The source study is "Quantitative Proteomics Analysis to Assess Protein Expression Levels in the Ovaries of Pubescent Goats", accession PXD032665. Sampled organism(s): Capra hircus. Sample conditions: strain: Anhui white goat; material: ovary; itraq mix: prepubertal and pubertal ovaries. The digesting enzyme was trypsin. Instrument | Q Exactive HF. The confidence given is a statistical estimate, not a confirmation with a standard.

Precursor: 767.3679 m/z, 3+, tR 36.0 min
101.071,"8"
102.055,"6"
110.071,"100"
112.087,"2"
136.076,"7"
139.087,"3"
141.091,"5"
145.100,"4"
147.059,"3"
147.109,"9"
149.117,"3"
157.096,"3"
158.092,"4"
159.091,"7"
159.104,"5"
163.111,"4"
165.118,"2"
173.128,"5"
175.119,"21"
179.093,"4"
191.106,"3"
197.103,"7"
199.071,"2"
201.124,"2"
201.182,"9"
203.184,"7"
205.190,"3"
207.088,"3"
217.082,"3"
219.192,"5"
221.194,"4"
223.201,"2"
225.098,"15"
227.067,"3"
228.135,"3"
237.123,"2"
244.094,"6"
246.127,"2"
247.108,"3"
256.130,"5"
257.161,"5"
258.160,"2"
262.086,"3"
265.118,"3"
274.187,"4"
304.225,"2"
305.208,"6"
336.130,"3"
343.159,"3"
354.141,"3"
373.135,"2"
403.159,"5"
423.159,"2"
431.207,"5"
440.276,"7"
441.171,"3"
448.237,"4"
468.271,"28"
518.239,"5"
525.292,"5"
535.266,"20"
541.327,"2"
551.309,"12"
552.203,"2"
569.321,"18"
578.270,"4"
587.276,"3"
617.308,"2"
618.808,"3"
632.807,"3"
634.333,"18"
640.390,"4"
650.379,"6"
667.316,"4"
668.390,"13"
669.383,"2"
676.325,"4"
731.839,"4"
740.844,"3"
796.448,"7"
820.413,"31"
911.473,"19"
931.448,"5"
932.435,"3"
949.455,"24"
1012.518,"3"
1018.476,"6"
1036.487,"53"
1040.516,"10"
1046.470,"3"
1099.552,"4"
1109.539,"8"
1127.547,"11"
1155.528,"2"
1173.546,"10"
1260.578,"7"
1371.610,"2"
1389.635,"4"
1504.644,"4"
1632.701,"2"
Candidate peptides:
1. [iTRAQ8plex]-YTVQDESHSEWVSC[Propionamide]VR [fairly high, 90%]
Formula: C92[13C]7H150N27[15N]O33S
Calculated mass: 2299.0846 Da
Bonds covered: 15 of 15
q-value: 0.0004
Observed mass: 2299.082 Da
Residues the ladder does not order: none
Matched peaks: imm(Q) 101.071 | imm(E) 102.055 | imm(H) 110.071 | imm(R-NH3) 112.087 | imm(Y) 136.076 | y1-NH3 158.092 | imm(W) 159.091 | int(TV-CO) 173.128 | y1 175.119 | int(SH-CO) 197.103 | int(ES-H2O) 199.071 | int(TV) 201.124 | int(SH-H2O) 207.088 | int(ES) 217.082 | int(SH) 225.098 | int(VQ) 228.135 | int(QD) 244.094 | y2-NH3 257.161 | int(SC[Propionamide]) 262.086 | y2 274.187 | int(ESH-H2O) 336.130 | int(VQD) 343.159 | int(ESH) 354.141 | int(QDE) 373.135 | int(SEW) 403.159 | y3-NH3 431.207 | a1 440.276 | int(ESHS) 441.171 | y3 448.237 | b1 468.271 | y4-NH3 518.239 | y4 535.266 | a2 541.327 | b2-H2O 551.309 | b2 569.321 | y9-H2O 2+ 578.270 | y9 2+ 587.276 | y5-NH3 617.308 | b8 2+ 632.807 | y5 634.333 | a3 640.390 | b3-H2O 650.379 | b9-H2O 2+ 667.316 | b3 668.390 | b9 2+ 676.325 | b10-H2O 2+ 731.839 | b10 2+ 740.844 | b4 796.448 | y6 820.413 | b5 911.473 | y7-H2O 931.448 | y7-NH3 932.435 | y7 949.455 | a6 1012.518 | y8-H2O 1018.476 | y8 1036.487 | b6 1040.516 | a7 1099.552 | b7-H2O 1109.539 | b7 1127.547 | y9-H2O 1155.528 | y9 1173.546 | y10 1260.578 | y11-H2O 1371.610 | y12 1504.644 | y13 1632.701